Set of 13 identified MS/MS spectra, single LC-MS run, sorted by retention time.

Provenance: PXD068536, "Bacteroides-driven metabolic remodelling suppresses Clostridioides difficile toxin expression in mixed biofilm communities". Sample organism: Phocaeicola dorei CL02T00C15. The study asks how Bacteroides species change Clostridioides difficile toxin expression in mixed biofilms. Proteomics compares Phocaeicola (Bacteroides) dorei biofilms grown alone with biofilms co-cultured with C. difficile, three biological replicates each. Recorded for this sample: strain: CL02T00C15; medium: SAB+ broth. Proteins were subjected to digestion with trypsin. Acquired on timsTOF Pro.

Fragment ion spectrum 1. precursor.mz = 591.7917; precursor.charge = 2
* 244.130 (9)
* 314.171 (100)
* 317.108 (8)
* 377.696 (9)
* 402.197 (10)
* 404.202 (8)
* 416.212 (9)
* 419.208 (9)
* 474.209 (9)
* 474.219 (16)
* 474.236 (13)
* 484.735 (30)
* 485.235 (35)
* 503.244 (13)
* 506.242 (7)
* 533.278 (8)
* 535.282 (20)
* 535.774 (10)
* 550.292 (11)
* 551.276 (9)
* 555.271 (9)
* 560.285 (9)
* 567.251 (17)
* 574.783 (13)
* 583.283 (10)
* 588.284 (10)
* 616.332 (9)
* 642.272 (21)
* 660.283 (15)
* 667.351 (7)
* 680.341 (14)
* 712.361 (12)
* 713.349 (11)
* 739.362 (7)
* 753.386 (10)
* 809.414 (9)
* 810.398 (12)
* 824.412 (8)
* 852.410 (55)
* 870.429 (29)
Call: GSGDIHISPDGK
Assignment confidence: fairly confident, 90%
Formula: C49H79N15O19
Fragment annotation: b4 317.108; y4 416.212; y5-H2O 485.235; y5 503.244; b6 567.251; y6 616.332; b7 680.341; y7 753.386

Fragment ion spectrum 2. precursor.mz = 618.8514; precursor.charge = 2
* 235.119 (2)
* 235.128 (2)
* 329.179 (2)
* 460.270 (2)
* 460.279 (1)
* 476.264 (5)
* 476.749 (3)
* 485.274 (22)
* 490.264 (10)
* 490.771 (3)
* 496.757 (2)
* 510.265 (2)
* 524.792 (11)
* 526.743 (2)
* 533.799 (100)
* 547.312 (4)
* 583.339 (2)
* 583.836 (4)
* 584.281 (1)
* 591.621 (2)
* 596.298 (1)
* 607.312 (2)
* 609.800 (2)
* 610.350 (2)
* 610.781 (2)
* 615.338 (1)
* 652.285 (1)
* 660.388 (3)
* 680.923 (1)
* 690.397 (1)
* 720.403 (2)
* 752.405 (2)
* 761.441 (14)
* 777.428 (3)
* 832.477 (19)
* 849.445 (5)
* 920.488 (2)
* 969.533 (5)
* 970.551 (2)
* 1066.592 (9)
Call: AVPHATLSIEAK
Assignment confidence: confident, 99%
Formula: C55H93N15O17
Fragment annotation: int PH 235.119; y3-H2O 329.179; y4 460.279; b5 476.264; y9^2 485.274; y10-H2O^2 524.792; y10^2 533.799; y5 547.312; y11^2 583.339; y6 660.388; b7 690.397; y7 761.441; b8 777.428; y8 832.477; y9 969.533; y10 1066.592

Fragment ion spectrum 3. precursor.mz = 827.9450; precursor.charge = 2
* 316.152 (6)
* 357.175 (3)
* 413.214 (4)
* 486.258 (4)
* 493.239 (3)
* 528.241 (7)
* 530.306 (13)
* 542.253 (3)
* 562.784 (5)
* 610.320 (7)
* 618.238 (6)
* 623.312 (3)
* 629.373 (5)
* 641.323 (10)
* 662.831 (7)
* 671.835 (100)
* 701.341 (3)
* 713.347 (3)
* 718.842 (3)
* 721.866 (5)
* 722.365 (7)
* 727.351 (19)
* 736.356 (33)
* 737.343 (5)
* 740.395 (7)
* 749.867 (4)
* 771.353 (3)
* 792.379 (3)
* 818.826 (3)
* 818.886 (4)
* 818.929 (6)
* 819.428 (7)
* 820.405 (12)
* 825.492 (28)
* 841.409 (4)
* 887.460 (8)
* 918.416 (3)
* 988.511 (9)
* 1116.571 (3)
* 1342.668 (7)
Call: IVSADTNEPVVGANIR
Assignment confidence: fairly confident, 90%
Formula: C70H119N21O25
Fragment annotation: b5 486.258; y5 530.306; y6 629.373; b7 701.341; y14-NH3^2 713.347; y14^2 721.866; y14^2+i 722.365; precursor-H2O^2 818.929; precursor-NH3^2 819.428; y8 825.492

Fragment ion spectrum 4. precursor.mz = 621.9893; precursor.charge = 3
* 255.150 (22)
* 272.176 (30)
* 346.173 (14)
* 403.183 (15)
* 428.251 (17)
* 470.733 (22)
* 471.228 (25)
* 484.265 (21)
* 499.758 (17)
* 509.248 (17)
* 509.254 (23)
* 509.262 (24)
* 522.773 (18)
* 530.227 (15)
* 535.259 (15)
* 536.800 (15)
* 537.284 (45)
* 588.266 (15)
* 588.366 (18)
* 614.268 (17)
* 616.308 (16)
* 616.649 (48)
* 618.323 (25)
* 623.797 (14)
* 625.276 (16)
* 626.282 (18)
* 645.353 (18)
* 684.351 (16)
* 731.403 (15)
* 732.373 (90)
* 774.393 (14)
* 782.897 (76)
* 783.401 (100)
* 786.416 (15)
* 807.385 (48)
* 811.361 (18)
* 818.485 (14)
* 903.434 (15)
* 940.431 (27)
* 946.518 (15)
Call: WLTPAYDAETQAEIKK
Assignment confidence: fairly confident, 90%
Formula: C85H130N20O27
Fragment annotation: a2 272.176; y5 588.366; precursor-NH3^3 616.308; b6 732.373; y14-NH3^2 774.393; y14^2 782.897; y14^2+i 783.401; y8 946.518

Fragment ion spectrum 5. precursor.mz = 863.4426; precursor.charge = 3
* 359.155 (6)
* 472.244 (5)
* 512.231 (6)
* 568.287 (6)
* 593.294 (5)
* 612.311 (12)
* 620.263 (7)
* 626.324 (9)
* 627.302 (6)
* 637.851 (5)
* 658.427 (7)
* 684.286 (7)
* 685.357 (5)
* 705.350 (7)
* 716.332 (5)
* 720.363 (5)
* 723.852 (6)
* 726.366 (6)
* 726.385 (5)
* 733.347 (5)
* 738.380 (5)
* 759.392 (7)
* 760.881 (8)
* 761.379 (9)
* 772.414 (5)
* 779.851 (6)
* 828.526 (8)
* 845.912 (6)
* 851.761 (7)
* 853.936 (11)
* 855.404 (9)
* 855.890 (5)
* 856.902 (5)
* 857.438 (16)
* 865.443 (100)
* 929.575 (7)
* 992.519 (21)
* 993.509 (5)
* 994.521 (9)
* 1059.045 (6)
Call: ASEALEGLKGDNEDETTGIEIIKR
Assignment confidence: fairly confident, 90%
Formula: C108H182N30O43; Protein: Chaperonin GroEL (groL, A0A076J079)
Fragment annotation: b4 359.155; b5 472.244; b12^2 593.294; y11^2 637.851; y5 658.427; y13^2 759.392; b15^2 779.851; y7 828.526; precursor-H2O^3 857.438; y8 929.575; y18^2 994.521; y19^2 1059.045

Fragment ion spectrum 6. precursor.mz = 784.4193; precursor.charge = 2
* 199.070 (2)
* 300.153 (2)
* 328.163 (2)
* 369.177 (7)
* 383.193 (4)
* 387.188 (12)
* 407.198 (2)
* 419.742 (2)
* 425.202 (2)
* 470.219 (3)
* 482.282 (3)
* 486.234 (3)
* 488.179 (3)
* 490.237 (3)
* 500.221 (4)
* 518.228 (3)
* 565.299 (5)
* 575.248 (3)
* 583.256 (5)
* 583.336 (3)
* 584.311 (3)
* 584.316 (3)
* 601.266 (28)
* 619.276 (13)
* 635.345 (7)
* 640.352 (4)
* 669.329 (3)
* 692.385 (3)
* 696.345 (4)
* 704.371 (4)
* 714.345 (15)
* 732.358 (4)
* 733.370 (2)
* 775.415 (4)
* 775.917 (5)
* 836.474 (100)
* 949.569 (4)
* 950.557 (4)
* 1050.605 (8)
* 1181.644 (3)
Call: DALSMTIPVGTGIHR
Assignment confidence: confident, 99%
Formula: C67H114N20O21S
Fragment annotation: b3 300.153; b4-H2O 369.177; b4 387.188; y4 482.282; a5 490.237; b5-H2O 500.221; b5 518.228; y5 583.336; b6-H2O 601.266; b6 619.276; y6 640.352; b7-H2O 714.345; b7 732.358; precursor-H2O^2 775.415; precursor-H2O^2+i 775.917; y8 836.474; y9 949.569; y10 1050.605; y11 1181.644

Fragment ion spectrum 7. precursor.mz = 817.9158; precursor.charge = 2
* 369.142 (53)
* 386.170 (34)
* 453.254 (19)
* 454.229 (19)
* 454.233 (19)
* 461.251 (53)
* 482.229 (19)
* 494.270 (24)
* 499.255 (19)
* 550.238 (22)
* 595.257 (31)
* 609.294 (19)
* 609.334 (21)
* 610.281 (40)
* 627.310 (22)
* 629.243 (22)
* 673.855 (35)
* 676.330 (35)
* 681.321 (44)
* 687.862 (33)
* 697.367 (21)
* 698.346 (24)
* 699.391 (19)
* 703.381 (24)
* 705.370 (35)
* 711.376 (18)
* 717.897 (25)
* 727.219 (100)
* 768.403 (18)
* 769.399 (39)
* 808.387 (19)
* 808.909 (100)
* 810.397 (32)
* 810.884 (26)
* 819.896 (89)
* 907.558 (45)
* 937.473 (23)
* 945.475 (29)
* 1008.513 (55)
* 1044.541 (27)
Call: QEQLQAAYEIWQK
Assignment confidence: confident, 99%
Formula: C74H111N19O23; Protein: Biotin/lipoyl-binding protein (CE91St7_02960, A0A076IT00)
Fragment annotation: b3-NH3 369.142; b3 386.170; y3 461.251; b4-NH3 482.229; b4 499.255; b5-H2O 609.294; b5-NH3 610.281; b5 627.310; b6-NH3 681.321; b6 698.346; y5 703.381; precursor-H2O^2 808.909; y7 937.473; y8 1008.513

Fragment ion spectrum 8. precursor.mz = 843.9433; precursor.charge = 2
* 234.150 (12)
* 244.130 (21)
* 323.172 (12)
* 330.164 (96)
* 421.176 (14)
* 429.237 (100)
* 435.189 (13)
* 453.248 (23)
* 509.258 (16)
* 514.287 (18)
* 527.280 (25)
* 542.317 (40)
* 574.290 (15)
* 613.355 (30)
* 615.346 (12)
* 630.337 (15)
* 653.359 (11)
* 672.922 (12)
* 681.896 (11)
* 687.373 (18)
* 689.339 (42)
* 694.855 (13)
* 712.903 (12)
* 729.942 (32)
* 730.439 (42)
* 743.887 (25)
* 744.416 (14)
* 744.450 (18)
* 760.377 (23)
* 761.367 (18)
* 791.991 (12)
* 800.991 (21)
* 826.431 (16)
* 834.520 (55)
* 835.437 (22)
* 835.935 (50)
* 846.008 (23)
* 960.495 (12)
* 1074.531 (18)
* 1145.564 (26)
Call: SLEVIANSLAGFNHSK
Assignment confidence: confident, 99%
Formula: C74H119N21O24; Protein: Small ribosomal subunit protein uS4 (rpsD, A0A076J168)
Fragment annotation: b3 330.164; b4 429.237; b5 542.317; b6 613.355; y6 689.339; y14^2 743.887; y7 760.377; precursor-NH3^2 835.437; y9 960.495; y10 1074.531; y11 1145.564

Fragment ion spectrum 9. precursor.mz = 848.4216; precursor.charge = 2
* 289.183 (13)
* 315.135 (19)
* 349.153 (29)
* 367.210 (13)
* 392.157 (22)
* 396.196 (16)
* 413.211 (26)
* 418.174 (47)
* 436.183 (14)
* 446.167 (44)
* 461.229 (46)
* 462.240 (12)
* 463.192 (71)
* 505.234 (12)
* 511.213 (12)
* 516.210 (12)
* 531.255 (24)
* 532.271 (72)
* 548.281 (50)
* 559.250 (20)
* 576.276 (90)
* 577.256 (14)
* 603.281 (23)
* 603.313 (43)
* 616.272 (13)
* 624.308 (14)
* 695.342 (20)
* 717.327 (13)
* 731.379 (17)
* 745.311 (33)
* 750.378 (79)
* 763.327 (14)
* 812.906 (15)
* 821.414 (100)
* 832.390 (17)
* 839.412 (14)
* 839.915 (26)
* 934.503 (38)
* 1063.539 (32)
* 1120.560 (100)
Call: AYNNLGELAFAAGDAAK
Assignment confidence: confident, 99%
Formula: C75H114N20O25
Fragment annotation: y3 289.183; b3 349.153; int YNN 392.157; b4-NH3 446.167; y5 461.229; b4 463.192; y6 532.271; a5 548.281; b5-NH3 559.250; b5 576.276; y7 603.313; b6-NH3 616.272; y15^2 731.379; b7-NH3 745.311; y8 750.378; y16^2 812.906; y9 821.414; precursor-H2O^2 839.412; precursor-NH3^2 839.915; y10 934.503; y11 1063.539; y12 1120.560

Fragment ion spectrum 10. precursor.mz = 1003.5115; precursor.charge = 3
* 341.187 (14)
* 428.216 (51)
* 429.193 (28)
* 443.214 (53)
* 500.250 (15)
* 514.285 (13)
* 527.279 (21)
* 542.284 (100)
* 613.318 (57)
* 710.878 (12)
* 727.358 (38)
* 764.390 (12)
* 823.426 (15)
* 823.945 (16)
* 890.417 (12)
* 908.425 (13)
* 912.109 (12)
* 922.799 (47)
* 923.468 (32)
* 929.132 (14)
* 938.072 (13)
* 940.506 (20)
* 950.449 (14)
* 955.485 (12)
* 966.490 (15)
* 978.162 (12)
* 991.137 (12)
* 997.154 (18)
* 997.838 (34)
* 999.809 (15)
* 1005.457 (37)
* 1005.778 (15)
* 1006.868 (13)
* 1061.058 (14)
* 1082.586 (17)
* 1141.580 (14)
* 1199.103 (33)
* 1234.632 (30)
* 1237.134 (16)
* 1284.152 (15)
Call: IEAEVANYNQMVLNHSISPLDNPAQIK
Assignment confidence: fairly confident, 90%
Formula: C131H210N36O43S; Protein: Large ribosomal subunit protein uL29 (rpmC, A0A076IXF3)
Fragment annotation: b4 443.214; a5 514.285; b5 542.284; b6 613.318; b7 727.358; y15^2 823.945; b8 890.417; y25^3 922.799; precursor-NH3^3 997.838; y10 1082.586; y20^2 1141.580

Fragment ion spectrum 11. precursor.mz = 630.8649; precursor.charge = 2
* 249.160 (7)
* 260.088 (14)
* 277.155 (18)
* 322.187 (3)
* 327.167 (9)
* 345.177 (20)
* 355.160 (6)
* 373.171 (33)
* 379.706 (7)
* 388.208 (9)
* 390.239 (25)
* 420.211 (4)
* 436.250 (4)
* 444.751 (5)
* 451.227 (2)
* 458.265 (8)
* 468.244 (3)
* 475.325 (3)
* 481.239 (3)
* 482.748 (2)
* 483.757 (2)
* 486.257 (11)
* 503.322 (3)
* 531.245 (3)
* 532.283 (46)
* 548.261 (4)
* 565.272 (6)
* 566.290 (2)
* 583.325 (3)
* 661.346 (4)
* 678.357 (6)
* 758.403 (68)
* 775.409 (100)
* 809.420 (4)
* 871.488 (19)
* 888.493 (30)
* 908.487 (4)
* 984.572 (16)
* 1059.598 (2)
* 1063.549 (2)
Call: YLLLPIQEGSK
Assignment confidence: confident, 99%
Formula: C59H97N13O17
Fragment annotation: a2 249.160; b2 277.155; y7^2 379.706; b3 390.239; y4 420.211; y8^2 436.250; int PIQE 468.244; a4 475.325; b4 503.322; y5-NH3 531.245; y5 548.261; y6 661.346; y7 758.403; y8 871.488; y9 984.572

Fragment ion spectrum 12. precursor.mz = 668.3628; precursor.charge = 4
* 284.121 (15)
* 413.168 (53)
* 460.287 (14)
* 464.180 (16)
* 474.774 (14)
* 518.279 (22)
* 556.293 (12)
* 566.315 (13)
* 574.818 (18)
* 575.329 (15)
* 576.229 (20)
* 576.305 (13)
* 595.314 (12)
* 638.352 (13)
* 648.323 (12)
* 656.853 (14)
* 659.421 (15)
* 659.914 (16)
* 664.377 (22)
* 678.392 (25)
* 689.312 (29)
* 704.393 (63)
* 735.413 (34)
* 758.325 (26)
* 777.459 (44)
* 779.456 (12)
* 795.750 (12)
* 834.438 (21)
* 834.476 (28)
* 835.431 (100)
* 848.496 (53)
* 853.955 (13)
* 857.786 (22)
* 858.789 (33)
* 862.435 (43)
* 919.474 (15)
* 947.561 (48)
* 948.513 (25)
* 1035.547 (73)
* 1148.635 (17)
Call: VAVQSLHVIPGEEYLSLMNTDVKK
Assignment confidence: fairly confident, 90%
Formula: C119H196N30O37S
Fragment annotation: int PGE 284.121; int PGEE 413.168; y9^2 518.279; y10-NH3^2 566.315; y10^2 574.818; int PGEEY 576.229; int PGEEYL 689.312; y6 704.393; b7 735.413; b8 834.476; y7 835.431; y23^3 857.786; y15^2 862.435; b9 947.561; y8 948.513; y9 1035.547; y10 1148.635

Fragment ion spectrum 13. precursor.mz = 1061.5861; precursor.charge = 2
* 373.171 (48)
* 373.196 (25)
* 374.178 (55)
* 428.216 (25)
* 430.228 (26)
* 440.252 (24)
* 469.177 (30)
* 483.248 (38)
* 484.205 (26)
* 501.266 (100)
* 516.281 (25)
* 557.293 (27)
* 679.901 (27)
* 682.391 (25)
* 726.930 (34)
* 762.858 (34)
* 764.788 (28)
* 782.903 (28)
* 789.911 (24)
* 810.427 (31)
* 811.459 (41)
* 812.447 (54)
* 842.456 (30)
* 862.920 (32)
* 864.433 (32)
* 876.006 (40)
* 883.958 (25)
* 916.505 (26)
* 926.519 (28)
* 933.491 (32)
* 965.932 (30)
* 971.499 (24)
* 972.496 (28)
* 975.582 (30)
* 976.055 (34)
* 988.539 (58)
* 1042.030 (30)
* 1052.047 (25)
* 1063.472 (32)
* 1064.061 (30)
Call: GDVTKPVIDLIEPEEGAVLK
Assignment confidence: fairly confident, 90%
Formula: C95H160N22O32
Fragment annotation: b4 373.171; b5-H2O 483.248; int PEEGA 484.205; b5 501.266; y15^2 811.459; y8 842.456; y9 971.499; y9+i 972.496; b19^2 988.539